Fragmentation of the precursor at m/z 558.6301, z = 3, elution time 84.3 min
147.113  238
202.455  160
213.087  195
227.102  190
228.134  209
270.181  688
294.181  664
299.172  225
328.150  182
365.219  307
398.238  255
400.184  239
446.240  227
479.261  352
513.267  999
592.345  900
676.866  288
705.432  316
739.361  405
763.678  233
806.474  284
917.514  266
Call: (+27.99)-LKGADPEETILNAFK, 0.75 / LK(+27.99)GADPEETILNAFK, 0.15
The site of the modification is ambiguous.
Neutral mass: 1672.868 Da
Explained peaks under the best match:
147.113  238 <y1>
202.455  160 <?>
213.087  195 <internal-DP>
227.102  190 <internal-PE>
228.134  209 <internal-LN>
270.181  688 <b2>
294.181  664 <y2>
299.172  225 <internal-LNA>
328.150  182 <?>
365.219  307 <y3>
398.238  255 <b4>
400.184  239 <?>
446.240  227 <internal-LNAF>
479.261  352 <y4>
513.267  999 <b5>
592.345  900 <y5>
676.866  288 <?>
705.432  316 <y6>
739.361  405 <b7>
763.678  233 <?>
806.474  284 <y7>
917.514  266 <y8-H2O>

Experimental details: Species of origin: Mus musculus. Sample details: material: soleus muscle fiber sarcoplasm, laser-microdissected; extract: tryptic digest. The protease used was trypsin. Instrument = Q Exactive.